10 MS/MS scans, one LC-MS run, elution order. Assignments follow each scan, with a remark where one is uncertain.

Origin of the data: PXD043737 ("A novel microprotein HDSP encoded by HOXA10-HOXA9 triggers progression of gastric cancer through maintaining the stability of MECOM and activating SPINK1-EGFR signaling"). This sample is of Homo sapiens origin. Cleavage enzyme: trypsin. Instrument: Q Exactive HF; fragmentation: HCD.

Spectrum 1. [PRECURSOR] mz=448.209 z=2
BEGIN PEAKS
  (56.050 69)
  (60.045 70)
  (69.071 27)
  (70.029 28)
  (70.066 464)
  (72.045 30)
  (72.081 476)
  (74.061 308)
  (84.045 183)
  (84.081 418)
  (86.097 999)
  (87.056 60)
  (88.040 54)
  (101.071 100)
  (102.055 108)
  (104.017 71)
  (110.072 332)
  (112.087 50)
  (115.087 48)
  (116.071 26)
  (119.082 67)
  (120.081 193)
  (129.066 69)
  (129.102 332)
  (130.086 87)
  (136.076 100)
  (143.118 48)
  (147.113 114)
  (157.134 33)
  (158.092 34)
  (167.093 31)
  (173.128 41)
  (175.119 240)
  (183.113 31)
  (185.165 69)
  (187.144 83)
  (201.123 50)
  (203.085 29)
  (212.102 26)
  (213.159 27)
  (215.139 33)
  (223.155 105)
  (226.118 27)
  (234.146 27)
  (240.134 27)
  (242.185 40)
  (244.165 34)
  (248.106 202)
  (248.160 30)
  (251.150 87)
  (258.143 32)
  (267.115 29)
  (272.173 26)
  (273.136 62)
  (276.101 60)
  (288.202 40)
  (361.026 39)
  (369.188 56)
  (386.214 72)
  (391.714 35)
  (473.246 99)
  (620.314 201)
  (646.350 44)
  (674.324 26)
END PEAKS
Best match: TC[+71.0371]FSPNR
Assignment confidence: 0.95
PTMs: propionamide on C2 | Formula: C37H58N12O12S | Theoretical neutral mass: 894.4018 Da | Neutral mass: 894.403 Da | Order taken from the database: T1-C2, P5-N6
Fragment ions: {"immonium S": 60.045, "immonium P": 70.066, "a1": 74.061, "immonium N": 87.056, "immonium R-17": 112.087, "immonium F": 120.081, "y1-17": 158.092, "y1": 175.119, "a2": 248.106, "b2": 276.101, "y3-17": 369.188, "y3": 386.214, "y4": 473.246, "y5": 620.314}

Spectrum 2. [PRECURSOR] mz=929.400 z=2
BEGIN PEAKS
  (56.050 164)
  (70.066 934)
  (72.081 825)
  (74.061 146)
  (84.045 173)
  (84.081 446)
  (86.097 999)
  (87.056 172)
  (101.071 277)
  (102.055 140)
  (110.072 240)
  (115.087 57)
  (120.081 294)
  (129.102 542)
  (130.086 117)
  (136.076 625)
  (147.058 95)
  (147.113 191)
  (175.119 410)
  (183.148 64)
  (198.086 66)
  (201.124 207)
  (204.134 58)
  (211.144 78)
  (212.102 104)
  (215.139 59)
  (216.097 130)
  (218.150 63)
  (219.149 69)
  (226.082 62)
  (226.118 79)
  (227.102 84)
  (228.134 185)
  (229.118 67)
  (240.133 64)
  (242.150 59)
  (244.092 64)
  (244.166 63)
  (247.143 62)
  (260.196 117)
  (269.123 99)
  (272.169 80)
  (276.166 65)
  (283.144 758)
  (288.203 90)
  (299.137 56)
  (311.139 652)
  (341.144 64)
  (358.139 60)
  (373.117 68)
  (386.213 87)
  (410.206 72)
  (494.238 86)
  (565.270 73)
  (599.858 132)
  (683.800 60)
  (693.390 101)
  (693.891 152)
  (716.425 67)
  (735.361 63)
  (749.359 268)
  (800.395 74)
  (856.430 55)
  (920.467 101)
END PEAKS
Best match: YFVQGM[+15.9949]GYM[+15.9949]PSASMTR
Assignment confidence: 0.90
PTMs: oxidation on M6 and oxidation on M9 | Formula: C80H120N20O25S3 | Theoretical neutral mass: 1856.7896 Da | Neutral mass: 1856.785 Da | Order taken from the database: Y1-F2, Q4-M9, P10-S11, S13-M14
Fragment ions: {"immonium P": 70.066, "immonium V": 72.081, "immonium T": 74.061, "immonium Q-17": 84.045, "immonium Q": 101.071, "immonium F": 120.081, "immonium Y": 136.076, "y1": 175.119, "FV-28 internal": 219.149, "VQ internal": 228.134, "FV internal": 247.143, "y2": 276.166, "a2": 283.144, "b2": 311.139, "b3": 410.206, "y4": 494.238, "y5": 565.270, "y7": 749.359}

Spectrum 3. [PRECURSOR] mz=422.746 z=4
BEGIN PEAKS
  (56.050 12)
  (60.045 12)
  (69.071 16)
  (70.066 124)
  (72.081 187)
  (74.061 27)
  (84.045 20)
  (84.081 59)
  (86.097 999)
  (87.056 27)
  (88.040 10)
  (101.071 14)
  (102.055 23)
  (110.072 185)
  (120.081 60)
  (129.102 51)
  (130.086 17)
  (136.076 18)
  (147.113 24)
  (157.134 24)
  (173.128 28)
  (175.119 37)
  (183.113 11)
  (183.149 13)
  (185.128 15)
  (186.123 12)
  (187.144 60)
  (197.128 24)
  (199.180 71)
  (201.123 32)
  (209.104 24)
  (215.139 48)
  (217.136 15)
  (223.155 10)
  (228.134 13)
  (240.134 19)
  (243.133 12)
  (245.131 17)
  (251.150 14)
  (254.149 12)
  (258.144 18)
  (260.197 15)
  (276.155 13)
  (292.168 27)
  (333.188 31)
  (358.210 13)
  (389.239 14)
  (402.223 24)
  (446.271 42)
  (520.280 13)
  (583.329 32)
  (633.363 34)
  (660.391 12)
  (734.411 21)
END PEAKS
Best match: LISGLHASINVHLSAR
Assignment confidence: 0.90
PTMs: none | Formula: C74H126N24O21 | Theoretical neutral mass: 1686.9529 Da | Neutral mass: 1686.955 Da | Order taken from the database: L1-L5, H6-V11, S14-A15
Fragment ions: {"immonium S": 60.045, "immonium V": 72.081, "immonium L/I": 86.097, "immonium N": 87.056, "immonium H": 110.072, "IS-28 internal": 173.128, "y1": 175.119, "IS-18 internal": 183.113, "a2": 199.180, "IS internal": 201.123, "HA internal": 209.104, "LH-28 internal": 223.155, "IN internal": 228.134, "ISG-18 internal": 240.134, "LH internal": 251.150, "ISG internal": 258.144, "y5^2+": 292.168, "y3": 333.188, "y11^3+": 402.223, "y4": 446.271, "y5": 583.329}

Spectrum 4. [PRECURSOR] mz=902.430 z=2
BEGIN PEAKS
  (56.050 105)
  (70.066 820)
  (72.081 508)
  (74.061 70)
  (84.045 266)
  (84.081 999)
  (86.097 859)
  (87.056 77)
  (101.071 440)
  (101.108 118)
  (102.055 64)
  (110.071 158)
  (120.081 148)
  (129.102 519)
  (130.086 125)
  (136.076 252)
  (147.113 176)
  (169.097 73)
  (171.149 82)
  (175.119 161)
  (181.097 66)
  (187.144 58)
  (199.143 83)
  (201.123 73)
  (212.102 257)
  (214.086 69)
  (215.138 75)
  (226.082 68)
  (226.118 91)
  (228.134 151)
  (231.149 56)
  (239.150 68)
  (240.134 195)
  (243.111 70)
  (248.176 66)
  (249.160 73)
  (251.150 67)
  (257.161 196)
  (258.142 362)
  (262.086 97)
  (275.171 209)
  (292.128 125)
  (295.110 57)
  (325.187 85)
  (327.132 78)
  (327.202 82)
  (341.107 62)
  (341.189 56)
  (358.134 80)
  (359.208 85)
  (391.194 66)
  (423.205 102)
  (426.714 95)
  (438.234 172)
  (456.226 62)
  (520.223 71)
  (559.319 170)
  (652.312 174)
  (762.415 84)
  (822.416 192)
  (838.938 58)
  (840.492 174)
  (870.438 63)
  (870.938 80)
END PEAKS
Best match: KFM[+15.9949]NPFNM[+15.9949]PNLYQK
Assignment confidence: 0.90
PTMs: oxidation on M3 and oxidation on M8 | Formula: C82H122N20O22S2 | Theoretical neutral mass: 1802.8484 Da | Neutral mass: 1802.845 Da | Order taken from the database: K1-M3, N4-M8, P9-L11
Fragment ions: {"immonium P": 70.066, "immonium Q-17": 84.045, "immonium K-17": 84.081, "immonium L/I": 86.097, "immonium N": 87.056, "immonium Q": 101.071, "a1": 101.108, "immonium F": 120.081, "y1-18": 129.102, "y1-17": 130.086, "immonium Y": 136.076, "y1": 147.113, "a2": 248.176, "y2-18": 257.161, "y2-17": 258.142, "y2": 275.171, "PNL internal": 325.187, "b3-64": 359.208, "NLY internal": 391.194, "b3": 423.205, "y3": 438.234, "b4-17": 520.223, "y6": 762.415}

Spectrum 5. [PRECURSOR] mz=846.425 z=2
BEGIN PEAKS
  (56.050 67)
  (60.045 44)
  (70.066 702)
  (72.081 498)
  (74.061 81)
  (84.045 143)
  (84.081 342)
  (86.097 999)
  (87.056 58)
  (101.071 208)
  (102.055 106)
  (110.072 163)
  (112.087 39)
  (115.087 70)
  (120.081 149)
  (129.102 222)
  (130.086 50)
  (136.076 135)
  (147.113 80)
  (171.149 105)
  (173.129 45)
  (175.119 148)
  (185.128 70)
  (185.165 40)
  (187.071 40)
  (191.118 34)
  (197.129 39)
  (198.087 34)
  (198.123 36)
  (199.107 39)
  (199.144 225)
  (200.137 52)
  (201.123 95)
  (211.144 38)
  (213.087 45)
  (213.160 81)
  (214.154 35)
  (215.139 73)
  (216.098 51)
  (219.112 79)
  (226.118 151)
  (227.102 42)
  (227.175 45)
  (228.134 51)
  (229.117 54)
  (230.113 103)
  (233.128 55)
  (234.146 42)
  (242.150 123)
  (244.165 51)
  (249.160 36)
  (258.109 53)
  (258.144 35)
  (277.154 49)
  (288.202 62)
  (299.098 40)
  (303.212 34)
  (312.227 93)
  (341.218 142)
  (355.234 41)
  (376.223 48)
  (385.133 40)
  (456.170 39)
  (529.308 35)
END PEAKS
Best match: VVLASQPDLEC[+71.0371]GFSR
Assignment confidence: 0.45
Neutral mass: 1690.835 Da
Fragment ions: {"immonium S": 60.045, "immonium P": 70.066, "immonium V": 72.081, "immonium E-18": 84.045, "immonium L/I": 86.097, "immonium Q": 101.071, "immonium E": 102.055, "immonium R-17": 112.087, "immonium F": 120.081, "a2": 171.149, "y1": 175.119, "LA internal": 185.128, "VL-28 internal": 185.165, "SQ-18 internal": 198.087, "QP-28 internal": 198.123, "b2": 199.144, "DL-28 internal": 201.123, "PD internal": 213.087, "VL internal": 213.160, "SQ internal": 216.098, "QP internal": 226.118, "DL internal": 229.117, "b3": 312.227}

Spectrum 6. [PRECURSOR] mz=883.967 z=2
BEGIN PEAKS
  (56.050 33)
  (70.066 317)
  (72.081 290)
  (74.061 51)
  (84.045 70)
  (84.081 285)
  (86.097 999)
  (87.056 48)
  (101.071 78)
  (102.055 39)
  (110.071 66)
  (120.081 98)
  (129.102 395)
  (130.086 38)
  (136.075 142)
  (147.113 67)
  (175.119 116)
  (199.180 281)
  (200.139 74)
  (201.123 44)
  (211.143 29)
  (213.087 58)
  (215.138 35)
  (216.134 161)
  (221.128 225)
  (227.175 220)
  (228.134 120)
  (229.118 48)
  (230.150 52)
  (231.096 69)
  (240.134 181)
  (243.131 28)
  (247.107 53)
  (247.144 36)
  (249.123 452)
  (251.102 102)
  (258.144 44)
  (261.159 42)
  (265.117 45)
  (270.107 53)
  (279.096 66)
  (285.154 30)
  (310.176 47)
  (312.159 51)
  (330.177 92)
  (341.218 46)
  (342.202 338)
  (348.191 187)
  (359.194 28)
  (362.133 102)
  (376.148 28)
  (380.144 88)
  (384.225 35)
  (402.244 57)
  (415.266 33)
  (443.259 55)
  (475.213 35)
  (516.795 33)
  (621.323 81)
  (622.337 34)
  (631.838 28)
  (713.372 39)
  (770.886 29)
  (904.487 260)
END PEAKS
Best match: LLDYTEKPLYENLR
Assignment confidence: 0.99
PTMs: none | Formula: C81H127N19O25 | Theoretical neutral mass: 1765.9251 Da | Neutral mass: 1765.919 Da | Order taken from the database: T5-E6, P8-E11, N12-L13
Fragment ions: {"immonium P": 70.066, "immonium T": 74.061, "immonium E-18": 84.045, "immonium K-17": 84.081, "immonium L/I": 86.097, "immonium N": 87.056, "immonium E": 102.055, "immonium Y": 136.075, "y1": 175.119, "a2": 199.180, "b2": 227.175, "b3": 342.202, "TEK internal": 359.194, "DYT-18 internal": 362.133, "DYT internal": 380.144, "y3": 402.244, "y8^2+": 516.795, "y10^2+": 631.838, "y11^2+": 713.372, "y12^2+": 770.886, "y7": 904.487}

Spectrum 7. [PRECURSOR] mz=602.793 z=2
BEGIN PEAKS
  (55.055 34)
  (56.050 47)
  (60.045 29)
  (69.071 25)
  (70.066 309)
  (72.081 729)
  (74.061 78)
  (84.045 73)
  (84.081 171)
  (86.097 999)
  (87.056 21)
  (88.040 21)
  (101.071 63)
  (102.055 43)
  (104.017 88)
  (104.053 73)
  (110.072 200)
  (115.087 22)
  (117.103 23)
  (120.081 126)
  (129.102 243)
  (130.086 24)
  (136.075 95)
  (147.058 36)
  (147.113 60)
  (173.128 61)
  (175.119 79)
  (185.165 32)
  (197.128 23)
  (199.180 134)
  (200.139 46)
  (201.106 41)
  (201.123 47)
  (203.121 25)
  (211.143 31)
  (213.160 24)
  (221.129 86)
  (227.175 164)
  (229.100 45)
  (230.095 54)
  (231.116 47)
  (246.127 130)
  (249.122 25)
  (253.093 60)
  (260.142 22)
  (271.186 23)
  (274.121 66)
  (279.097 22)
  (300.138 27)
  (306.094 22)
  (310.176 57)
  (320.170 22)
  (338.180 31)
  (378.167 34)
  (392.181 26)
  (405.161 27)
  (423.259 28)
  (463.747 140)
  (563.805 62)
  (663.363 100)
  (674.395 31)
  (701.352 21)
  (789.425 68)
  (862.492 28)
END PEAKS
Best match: VC[+71.0371]MVYDLYK
Assignment confidence: 0.99
PTMs: propionamide on C2 | Formula: C55H85N11O15S2 | Theoretical neutral mass: 1203.5668 Da | Neutral mass: 1203.571 Da | Order taken from the database: V1-C2, Y5-D6
Fragment ions: {"immonium V": 72.081, "immonium K-17": 84.081, "immonium L/I": 86.097, "immonium D": 88.040, "immonium M": 104.053, "y1-18": 129.102, "y1-17": 130.086, "immonium Y": 136.075, "y1": 147.113, "MV-28 internal": 203.121, "MV internal": 231.116, "a2": 246.127, "b2": 274.121, "YD internal": 279.097, "C[+71.0371]M internal": 306.094, "y2": 310.176, "VYD internal": 378.167, "YDL internal": 392.181, "b3": 405.161, "y3": 423.259, "y5": 701.352}

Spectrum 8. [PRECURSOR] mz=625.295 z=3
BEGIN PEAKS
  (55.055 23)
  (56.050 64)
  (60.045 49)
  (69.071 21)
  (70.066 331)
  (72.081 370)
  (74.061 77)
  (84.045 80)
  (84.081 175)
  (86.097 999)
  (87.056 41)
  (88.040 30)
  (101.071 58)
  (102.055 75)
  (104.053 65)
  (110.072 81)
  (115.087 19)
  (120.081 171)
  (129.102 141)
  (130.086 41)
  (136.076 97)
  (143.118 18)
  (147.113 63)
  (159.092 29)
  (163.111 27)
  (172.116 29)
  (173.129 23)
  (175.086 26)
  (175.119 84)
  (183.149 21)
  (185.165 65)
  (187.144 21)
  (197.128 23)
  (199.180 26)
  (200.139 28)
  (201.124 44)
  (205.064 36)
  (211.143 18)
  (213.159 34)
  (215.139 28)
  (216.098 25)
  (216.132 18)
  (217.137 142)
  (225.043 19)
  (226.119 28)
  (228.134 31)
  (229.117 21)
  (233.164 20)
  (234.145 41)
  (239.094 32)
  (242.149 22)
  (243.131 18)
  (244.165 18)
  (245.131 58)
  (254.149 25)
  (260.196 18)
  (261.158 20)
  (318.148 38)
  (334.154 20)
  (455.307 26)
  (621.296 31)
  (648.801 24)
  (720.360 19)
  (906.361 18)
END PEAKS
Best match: MLFWAC[+71.0371]STNKPEGYR
Assignment confidence: 0.90
PTMs: propionamide on C6 | Formula: C84H124N22O23S2 | Theoretical neutral mass: 1872.8651 Da | Neutral mass: 1872.863 Da | Order taken from the database: M1-L2, F3-W4, A5-K10, P11-Y14
Fragment ions: {"immonium S": 60.045, "immonium P": 70.066, "immonium T": 74.061, "immonium E-18": 84.045, "immonium K-17": 84.081, "immonium L/I": 86.097, "immonium N": 87.056, "immonium E": 102.055, "immonium M": 104.053, "immonium F": 120.081, "immonium Y": 136.076, "immonium W": 159.092, "y1": 175.119, "TN internal": 216.098, "a2": 217.137, "LF-28 internal": 233.164, "b2": 245.131, "LF internal": 261.158, "FW internal": 334.154, "y5": 621.296, "y11^2+": 648.801}

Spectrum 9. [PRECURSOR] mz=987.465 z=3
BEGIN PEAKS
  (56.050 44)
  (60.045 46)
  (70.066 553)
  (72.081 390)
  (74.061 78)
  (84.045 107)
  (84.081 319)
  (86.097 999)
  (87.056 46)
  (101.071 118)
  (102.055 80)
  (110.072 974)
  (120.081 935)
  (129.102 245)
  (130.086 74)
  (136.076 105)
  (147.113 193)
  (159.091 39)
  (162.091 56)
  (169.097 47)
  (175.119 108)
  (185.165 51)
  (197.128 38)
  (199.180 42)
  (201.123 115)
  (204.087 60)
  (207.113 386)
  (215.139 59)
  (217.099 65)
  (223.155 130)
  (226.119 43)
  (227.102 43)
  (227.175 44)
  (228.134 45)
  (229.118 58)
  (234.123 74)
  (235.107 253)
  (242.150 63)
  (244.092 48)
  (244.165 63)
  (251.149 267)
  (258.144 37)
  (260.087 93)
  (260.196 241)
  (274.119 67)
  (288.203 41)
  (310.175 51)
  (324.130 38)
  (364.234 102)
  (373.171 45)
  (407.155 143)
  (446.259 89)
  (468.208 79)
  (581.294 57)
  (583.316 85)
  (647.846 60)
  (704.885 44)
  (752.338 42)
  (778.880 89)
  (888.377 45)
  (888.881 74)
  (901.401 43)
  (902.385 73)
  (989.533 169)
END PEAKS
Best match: FSGDLDDQTC[+71.0371]REDLHILFSNHGEIK
Assignment confidence: 0.90
PTMs: propionamide on C10 | Formula: C127H194N36O44S | Theoretical neutral mass: 2959.3770 Da | Neutral mass: 2959.373 Da | Order taken from the database: F1-S2, G3-D4, L5-L14, I16-N20, G22-E23
Fragment ions: {"immonium S": 60.045, "y1^2+": 74.061, "immonium E-18": 84.045, "immonium K-17": 84.081, "immonium L/I": 86.097, "immonium N": 87.056, "immonium Q": 101.071, "immonium E": 102.055, "immonium H": 110.072, "immonium F": 120.081, "y1-18": 129.102, "y1-17": 130.086, "y1": 147.113, "IL-28 internal": 199.180, "DL-28 internal": 201.123, "a2": 207.113, "b2-18": 217.099, "LH-28 internal": 223.155, "IL internal": 227.175, "DL internal": 229.118, "b2": 235.107, "DQ internal": 244.092, "LH internal": 251.149, "SGD internal": 260.087, "y2": 260.196, "b3-18": 274.119, "HGE internal": 324.130, "LHI internal": 364.234, "SGDL internal": 373.171, "b4": 407.155, "y4": 446.259, "y5": 583.316, "y11^2+": 647.846, "b15^2+": 902.385}

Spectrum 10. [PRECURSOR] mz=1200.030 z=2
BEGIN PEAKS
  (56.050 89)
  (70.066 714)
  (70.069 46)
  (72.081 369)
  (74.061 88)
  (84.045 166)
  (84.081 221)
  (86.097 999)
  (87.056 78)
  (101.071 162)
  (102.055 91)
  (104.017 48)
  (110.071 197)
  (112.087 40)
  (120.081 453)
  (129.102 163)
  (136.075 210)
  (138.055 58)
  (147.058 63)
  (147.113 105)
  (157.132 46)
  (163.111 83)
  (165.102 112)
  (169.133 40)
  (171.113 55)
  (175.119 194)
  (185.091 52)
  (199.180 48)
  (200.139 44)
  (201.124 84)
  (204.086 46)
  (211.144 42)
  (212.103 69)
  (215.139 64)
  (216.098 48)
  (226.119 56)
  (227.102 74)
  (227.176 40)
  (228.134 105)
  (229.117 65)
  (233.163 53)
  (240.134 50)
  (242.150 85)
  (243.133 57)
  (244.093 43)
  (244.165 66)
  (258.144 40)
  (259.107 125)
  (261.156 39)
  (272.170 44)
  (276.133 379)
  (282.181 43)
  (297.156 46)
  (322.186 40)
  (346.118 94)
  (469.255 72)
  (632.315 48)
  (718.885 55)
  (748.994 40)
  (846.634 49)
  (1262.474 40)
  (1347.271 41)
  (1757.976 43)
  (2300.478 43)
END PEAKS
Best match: FQYEC[+71.0371]GNYSGAAEYLYFFR
Assignment confidence: 0.90
PTMs: propionamide on C5 | Formula: C113H147N25O32S | Theoretical neutral mass: 2398.0365 Da | Neutral mass: 2398.045 Da | Order taken from the database: F1-Q2, Y3-L15
Fragment ions: {"immonium E-18": 84.045, "immonium L/I": 86.097, "immonium N": 87.056, "immonium Q": 101.071, "immonium E": 102.055, "immonium R-17": 112.087, "immonium F": 120.081, "immonium Y": 136.075, "y1": 175.119, "SGA internal": 216.098, "b2-17": 259.107, "b2": 276.133, "y2": 322.186, "C[+71.0371]GN internal": 346.118, "y3": 469.255, "y4": 632.315}